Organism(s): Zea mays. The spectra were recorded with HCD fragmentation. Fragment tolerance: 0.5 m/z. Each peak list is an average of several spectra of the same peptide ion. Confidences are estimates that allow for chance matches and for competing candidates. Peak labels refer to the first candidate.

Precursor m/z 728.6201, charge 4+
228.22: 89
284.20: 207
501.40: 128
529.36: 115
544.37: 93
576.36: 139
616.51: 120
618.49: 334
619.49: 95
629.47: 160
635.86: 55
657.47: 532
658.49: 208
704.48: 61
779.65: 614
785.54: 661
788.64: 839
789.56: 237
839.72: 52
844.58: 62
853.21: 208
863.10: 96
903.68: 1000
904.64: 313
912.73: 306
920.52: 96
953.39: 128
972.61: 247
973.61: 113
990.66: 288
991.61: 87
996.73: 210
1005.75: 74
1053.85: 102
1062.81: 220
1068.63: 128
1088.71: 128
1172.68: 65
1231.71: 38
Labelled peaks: 618.49 = y_6; 1088.71 = y_11; 228.22 = b_2; 544.37 = b_5; 657.47 = b_6; 785.54 = b_7; 1068.63 = b_10; 1231.71 = b_11; 616.51 = b_11^2; 912.73 = b_17^2; 1005.75 = b_19^2; 1062.81 = b_20^2; 972.61 = y_10-NH3; 1172.68 = y_12-NH3; 779.65 = b_15-H2O^2; 853.21 = b_16-H2O^2; 903.68 = b_17-H2O^2; 996.73 = b_19-H2O^2; 1053.85 = b_20-H2O^2; 629.47 = a_6; 788.64 = y_8 or b_15^2; 619.49 = y_6 isotope; 973.61 = y_10-NH3 isotope
Matches: {"ARDNSLKPADYEGGTFTVSNLGGPFGIK": "90%"}
Modifications: none
Monoisotopic mass: 2910.4512 Da
Backbone bonds with an ion: 10 of 27
Order not shown by the fragments: A1-R2, D3-S5, P8-D10, E12-T17, V18-S19, L21-G22, G23-K28